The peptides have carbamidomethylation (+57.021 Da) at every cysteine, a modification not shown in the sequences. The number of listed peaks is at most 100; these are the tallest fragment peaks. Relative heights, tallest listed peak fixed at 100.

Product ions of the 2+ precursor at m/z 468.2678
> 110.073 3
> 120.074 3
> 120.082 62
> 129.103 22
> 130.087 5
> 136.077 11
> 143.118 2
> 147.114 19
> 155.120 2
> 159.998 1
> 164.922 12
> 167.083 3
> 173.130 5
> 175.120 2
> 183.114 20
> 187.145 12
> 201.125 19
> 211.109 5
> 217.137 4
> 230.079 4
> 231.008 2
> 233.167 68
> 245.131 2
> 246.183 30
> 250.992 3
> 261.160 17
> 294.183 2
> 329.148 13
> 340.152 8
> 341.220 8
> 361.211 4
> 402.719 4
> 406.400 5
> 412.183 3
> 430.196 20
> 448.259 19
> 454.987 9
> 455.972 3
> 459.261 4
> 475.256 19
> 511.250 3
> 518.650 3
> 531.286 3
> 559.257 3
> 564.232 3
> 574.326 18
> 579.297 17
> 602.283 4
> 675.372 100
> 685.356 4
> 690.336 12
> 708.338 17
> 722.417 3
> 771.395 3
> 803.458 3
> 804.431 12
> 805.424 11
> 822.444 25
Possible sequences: {"LFTVNDVK": 0.99}
Modified residues: none; Intensity explained: 72%; Taxon: Homo sapiens; Order not fixed by the main ion series: none
Ion assignments: y1 at 147.114; y2 at 246.183; y3 at 361.211; y4 at 475.256; y5 at 574.326; y6 at 675.372; y7 at 822.444; b2 at 261.160; y1-18 at 129.103; y1-17 at 130.087; y7-18 at 804.431; y7-17 at 805.424; y7-18(2+) at 402.719; b7-18 at 771.395; a2 at 233.167; precursor-18(2+) at 459.261; int(TV-28) at 173.130; int(TV-18) at 183.114; int(TV) at 201.125; int(ND) at 230.079; int(VND) at 329.148; int(TVND) at 430.196; immonium F at 120.082

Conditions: Sample from Homo sapiens. The protein sample was treated with trypsin for digestion. Peptide fragmentation: HCD.